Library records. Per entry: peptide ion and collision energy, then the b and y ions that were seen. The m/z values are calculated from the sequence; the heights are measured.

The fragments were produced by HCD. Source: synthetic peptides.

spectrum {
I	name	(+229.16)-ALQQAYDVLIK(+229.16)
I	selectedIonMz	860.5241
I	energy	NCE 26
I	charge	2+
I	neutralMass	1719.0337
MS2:
301.207;0.34 b1+
376.276;1.00 y1+
414.291;0.42 b2+
489.360;0.40 y2+
542.350;0.41 b3+
602.444;0.36 y3+
670.409;0.38 b4+
701.512;0.83 y4+
710.424;0.03 y10++
741.446;0.37 b5+
816.539;0.25 y5+
904.509;0.23 b6+
979.603;0.33 y6+
1019.536;0.82 b7+
1050.640;0.33 y7+
1118.604;0.33 b8+
1178.698;0.23 y8+
1231.688;0.38 b9+
1306.757;0.26 y9+
1344.772;0.49 b10+
1419.841;0.20 y10+
}

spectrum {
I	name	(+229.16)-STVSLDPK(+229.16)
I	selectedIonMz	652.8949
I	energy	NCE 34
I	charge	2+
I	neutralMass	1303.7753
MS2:
317.202;0.05 b1+
376.276;0.03 y1+
418.250;0.06 b2+
473.328;1.00 y2+
517.318;0.07 b3+
588.355;0.03 y3+
604.350;0.06 b4+
701.440;0.01 y4+
717.434;0.04 b5+
788.472;0.04 y5+
832.461;0.77 b6+
887.540;0.01 y6+
988.588;0.02 y7+
}

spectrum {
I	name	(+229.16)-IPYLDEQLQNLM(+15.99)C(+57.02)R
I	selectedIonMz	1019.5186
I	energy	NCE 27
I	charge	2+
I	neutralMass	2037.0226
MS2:
175.119;0.02 y1+
335.150;0.02 y2+
343.254;1.00 b1+
440.307;0.01 b2+
482.185;0.02 y3+
595.269;0.01 y4+
603.370;0.02 b3+
709.312;0.02 y5+
716.454;0.03 b4+
831.481;0.09 b5+
837.371;0.02 y6+
848.395;0.13 y13++
950.455;0.02 y7+
960.524;0.02 b6+
1078.513;0.02 y8+
1088.583;0.01 b7+
1207.556;0.05 y9+
1322.583;0.02 y10+
1695.783;0.07 y13+
}

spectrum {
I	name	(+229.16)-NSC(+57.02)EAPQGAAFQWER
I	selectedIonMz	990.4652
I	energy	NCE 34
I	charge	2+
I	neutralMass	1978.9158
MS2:
175.119;0.61 y1+
304.162;0.07 y2+
344.213;0.54 b1+
431.245;0.25 b2+
490.241;0.14 y3+
591.276;0.25 b3+
618.299;0.11 y4+
720.318;0.96 b4+
765.368;0.11 y5+
791.356;1.00 b5+
836.405;0.07 y6+
888.408;0.04 b6+
907.442;0.07 y7+
964.464;0.14 y8+
1016.467;0.14 b7+
1073.488;0.07 b8+
1092.522;0.04 y9+
1144.525;0.14 b9+
1189.575;0.46 y10+
1215.562;0.11 b10+
1260.612;0.21 y11+
1362.631;0.04 b11+
1389.655;0.04 y12+
}

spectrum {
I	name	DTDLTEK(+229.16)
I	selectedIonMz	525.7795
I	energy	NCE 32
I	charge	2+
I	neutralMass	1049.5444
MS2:
217.082;0.15 b2+
332.109;0.50 b3+
376.276;0.32 y1+
445.193;0.04 b4+
505.318;0.60 y2+
546.241;0.07 b5+
606.366;1.00 y3+
719.450;0.16 y4+
834.477;0.18 y5+
}

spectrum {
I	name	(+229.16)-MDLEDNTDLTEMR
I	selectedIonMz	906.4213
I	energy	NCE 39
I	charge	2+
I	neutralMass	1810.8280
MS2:
175.119;0.50 y1+
306.159;0.75 y2+
361.211;0.26 b1+
435.202;0.08 y3+
476.238;1.00 b2+
536.250;0.09 y4+
589.322;0.24 b3+
649.334;0.88 y5+
718.364;0.29 b4+
764.361;0.05 y6+
833.391;0.49 b5+
865.408;0.05 y7+
947.434;0.12 b6+
979.451;0.41 y8+
1048.482;0.03 b7+
1094.478;0.12 y9+
1163.509;0.45 b8+
1223.521;0.07 y10+
1276.593;0.06 b9+
1336.605;0.20 y11+
1377.641;0.02 b10+
1451.632;0.08 y12+
1506.683;0.03 b11+
1637.724;0.02 b12+
}

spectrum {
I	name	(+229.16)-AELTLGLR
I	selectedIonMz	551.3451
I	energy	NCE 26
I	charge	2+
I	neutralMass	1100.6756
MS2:
175.119;1.00 y1+
288.203;0.05 y2+
301.207;0.24 b1+
345.224;0.08 y3+
430.250;0.45 b2+
458.309;0.08 y4+
644.382;0.36 b4+
672.440;0.54 y6+
757.466;0.49 b5+
801.483;0.35 y7+
814.487;0.95 b6+
927.571;0.75 b7+
}

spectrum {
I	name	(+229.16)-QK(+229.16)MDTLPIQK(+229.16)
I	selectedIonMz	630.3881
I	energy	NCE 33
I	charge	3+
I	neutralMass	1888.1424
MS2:
309.213;0.02 y3++
357.739;0.28 y4++
358.247;0.13 b2++
376.276;0.24 y1+
414.281;0.03 y5++
423.767;0.05 b3++
481.281;1.00 b4++
504.334;0.31 y2+
531.805;0.56 b5++
588.347;0.96 b6++
617.418;0.12 y3+
636.873;0.11 b7++
693.415;0.12 b8++
714.471;0.85 y4+
715.487;0.26 b2+
757.444;0.05 b9++
766.468;0.05 y9++
827.555;0.05 y5+
928.603;0.17 y6+
961.554;0.04 b4+
1062.602;0.05 b5+
1174.670;0.01 y8+
1175.686;0.08 b6+
}

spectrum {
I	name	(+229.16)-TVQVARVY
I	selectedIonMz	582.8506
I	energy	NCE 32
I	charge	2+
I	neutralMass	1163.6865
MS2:
182.081;0.09 y1+
281.150;0.10 y2+
331.218;0.19 b1+
430.286;0.14 b2+
437.251;0.04 y3+
442.779;1.00 b6++
492.314;0.27 b7++
508.288;0.07 y4+
558.345;0.41 b3+
607.356;0.09 y5+
657.413;0.35 b4+
728.450;0.18 b5+
735.415;0.16 y6+
834.483;0.22 y7+
}

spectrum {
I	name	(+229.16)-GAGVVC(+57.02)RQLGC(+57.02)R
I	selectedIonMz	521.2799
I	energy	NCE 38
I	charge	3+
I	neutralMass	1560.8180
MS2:
175.119;0.36 y1+
287.192;0.04 b1+
335.150;0.04 y2+
358.229;0.05 b2+
392.171;0.31 y3+
395.211;0.06 y6++
415.250;0.39 b3+
465.263;0.31 b7++
475.226;0.02 y7++
505.255;0.25 y4+
514.319;1.00 b4+
524.761;0.03 y8++
529.292;0.21 b8++
574.295;0.02 y9++
585.834;0.18 b9++
602.806;0.06 y10++
613.387;0.38 b5+
614.345;0.25 b10++
633.314;0.27 y5+
638.324;0.08 y11++
694.360;0.22 b11++
773.418;0.09 b6+
}

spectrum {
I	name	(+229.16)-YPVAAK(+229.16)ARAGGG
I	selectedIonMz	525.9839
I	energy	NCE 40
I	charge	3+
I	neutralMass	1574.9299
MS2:
133.061;0.04 y2+
190.082;0.03 y3+
261.119;0.02 y4+
393.234;0.39 b1+
417.220;0.01 y5+
458.780;0.02 y8++
488.258;0.03 y6+
490.286;0.02 b2+
494.298;0.06 y9++
543.833;0.05 y10++
544.847;0.14 b6++
580.366;0.06 b7++
589.355;0.09 b3+
592.359;1.00 y11++
660.392;0.06 b4+
731.429;0.02 b5+
845.515;0.02 y7+
916.553;0.03 y8+
987.590;0.07 y9+
1086.658;0.02 y10+
1183.711;0.05 y11+
}